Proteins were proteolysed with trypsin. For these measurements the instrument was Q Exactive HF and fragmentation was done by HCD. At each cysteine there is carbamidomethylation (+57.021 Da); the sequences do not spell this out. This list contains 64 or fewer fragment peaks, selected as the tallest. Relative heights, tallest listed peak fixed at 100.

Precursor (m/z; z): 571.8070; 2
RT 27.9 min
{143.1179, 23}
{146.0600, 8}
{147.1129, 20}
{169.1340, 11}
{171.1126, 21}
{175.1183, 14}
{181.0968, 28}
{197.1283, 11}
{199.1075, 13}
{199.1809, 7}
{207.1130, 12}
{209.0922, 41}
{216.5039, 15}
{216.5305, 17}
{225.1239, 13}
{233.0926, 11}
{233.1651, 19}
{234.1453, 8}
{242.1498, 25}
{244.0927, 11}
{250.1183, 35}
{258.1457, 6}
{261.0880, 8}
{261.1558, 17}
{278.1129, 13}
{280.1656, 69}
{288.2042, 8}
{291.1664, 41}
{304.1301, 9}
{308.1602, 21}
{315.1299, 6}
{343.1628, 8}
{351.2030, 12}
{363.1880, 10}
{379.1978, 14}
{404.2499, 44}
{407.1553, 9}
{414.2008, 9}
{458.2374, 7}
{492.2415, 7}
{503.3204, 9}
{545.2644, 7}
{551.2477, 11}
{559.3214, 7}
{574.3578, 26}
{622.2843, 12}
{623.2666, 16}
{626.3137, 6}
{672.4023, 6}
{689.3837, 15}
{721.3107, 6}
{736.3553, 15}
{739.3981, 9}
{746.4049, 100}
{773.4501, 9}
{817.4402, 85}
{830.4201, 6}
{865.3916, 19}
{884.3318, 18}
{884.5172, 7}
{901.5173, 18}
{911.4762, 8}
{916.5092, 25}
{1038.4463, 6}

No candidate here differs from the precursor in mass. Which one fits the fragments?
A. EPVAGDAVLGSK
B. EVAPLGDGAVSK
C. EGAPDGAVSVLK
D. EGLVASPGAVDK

The answer is EPVAGDAVLGSK, option A. Ion types: b and y; matched: 10 for A, 4 for B, 1 for C and 1 for D.

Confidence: very high, 99%
Peak labels:
143.1179  int. VA-CO
147.1129  y1
169.1340  int. PV-CO
171.1126  int. VA
197.1283  int. PV
199.1075  a2
209.0922  b2-H2O
234.1453  y2
244.0927  int. AGD
258.1457  int. LGS
291.1664  y3
308.1602  b3-H2O
315.1299  int. AGDA
343.1628  int. VAGD
379.1978  b4-H2O
404.2499  y4
503.3204  y5
551.2477  b6-H2O
574.3578  y6
622.2843  b7-H2O
689.3837  y7
746.4049  y8
817.4402  y9
916.5092  y10